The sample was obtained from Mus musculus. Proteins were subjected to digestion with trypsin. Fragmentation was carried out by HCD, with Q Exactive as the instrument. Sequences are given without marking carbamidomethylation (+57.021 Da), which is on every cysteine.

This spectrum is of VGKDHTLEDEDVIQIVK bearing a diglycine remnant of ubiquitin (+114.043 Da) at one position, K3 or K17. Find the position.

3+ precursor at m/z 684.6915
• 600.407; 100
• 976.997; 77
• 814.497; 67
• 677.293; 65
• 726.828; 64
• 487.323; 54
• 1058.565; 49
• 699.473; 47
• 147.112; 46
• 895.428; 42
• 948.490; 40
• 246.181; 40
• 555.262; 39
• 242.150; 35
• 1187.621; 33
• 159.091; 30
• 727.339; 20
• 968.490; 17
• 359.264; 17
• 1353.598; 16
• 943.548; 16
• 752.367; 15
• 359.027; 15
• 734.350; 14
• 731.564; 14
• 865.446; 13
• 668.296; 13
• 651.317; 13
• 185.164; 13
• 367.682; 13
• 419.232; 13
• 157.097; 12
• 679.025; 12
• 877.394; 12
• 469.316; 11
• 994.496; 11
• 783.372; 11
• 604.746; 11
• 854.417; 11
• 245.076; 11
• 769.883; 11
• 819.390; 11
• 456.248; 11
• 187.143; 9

The modification is assigned to K3: VGK(+114.04)DHTLEDEDVIQIVK. The observation of y5 at 600.407, b11^2 at 677.293 and y7 at 814.497 is consistent with K3 and inconsistent with K17.

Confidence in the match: 0.99
Fragment ions: y1 at 147.112; b2 at 157.097; int IQ at 242.150; int ED at 245.076; y2 at 246.181; y3 at 359.264; b6-18^2 at 367.682; int DVIQ at 456.248; y4-18 at 469.316; y4 at 487.323; b9^2 at 555.262; y5 at 600.407; b5 at 651.317; b11-18^2 at 668.296; b11^2 at 677.293; parent-17^3 at 679.025; y6 at 699.473; b12^2 at 726.828; b6-18 at 734.350; b6 at 752.367; b13^2 at 783.372; y7 at 814.497; b7 at 865.446; b15-17^2 at 895.428; y8 at 943.548; y15^2 at 948.490; y16-17^2 at 968.490; y16^2 at 976.997; b8 at 994.496; y9 at 1058.565; y10 at 1187.621; b11 at 1353.598